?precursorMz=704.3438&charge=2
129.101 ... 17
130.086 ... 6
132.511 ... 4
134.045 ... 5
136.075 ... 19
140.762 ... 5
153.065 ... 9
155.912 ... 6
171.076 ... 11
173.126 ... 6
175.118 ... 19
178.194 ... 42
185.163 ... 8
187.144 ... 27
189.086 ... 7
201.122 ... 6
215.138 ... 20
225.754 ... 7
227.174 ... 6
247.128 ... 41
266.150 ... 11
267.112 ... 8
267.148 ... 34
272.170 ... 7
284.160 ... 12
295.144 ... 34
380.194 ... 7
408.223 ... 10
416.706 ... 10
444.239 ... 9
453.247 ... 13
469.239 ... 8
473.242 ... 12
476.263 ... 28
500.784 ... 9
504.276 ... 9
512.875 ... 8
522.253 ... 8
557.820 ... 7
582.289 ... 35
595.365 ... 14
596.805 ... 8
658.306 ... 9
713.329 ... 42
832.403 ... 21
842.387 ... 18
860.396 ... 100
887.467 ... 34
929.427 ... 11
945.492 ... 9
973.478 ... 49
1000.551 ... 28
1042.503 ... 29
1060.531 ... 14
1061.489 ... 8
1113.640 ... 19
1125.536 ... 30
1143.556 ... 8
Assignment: TTIHEMFLSTLD
Probability: 99%
Chemical formula: C62H98N14O21S; Calculated monoisotopic mass: 1406.6752 Da; Precursor error: -1.5 ppm; Bond coverage: 7 of 11; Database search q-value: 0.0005; From protein: Acyl-coenzyme A thioesterase 9, mitochondrial (ACOT9, Q9Y305); Order taken from the database: T1-H4, S9-T10
What each peak is: 134.05 y1+; 247.13 y2+; 380.19 internal IHE; 453.25 b4+; 582.29 b5+; 713.33 b6+; 832.40 a7+; 842.39 b7-H2O+; 860.40 b7+; 945.49 a8+; 973.48 b8+; 1042.50 b9-H2O+; 1143.56 b10-H2O+

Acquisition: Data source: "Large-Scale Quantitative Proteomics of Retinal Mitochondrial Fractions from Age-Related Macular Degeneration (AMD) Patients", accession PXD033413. This sample is of Homo sapiens origin. Experimental condition: material: retinal pigment epithelium, organelle-enriched fraction; clinical group: no AMD (Minnesota Grading System stage 1). Cleavage enzyme: trypsin. Acquired on Orbitrap Fusion Lumos.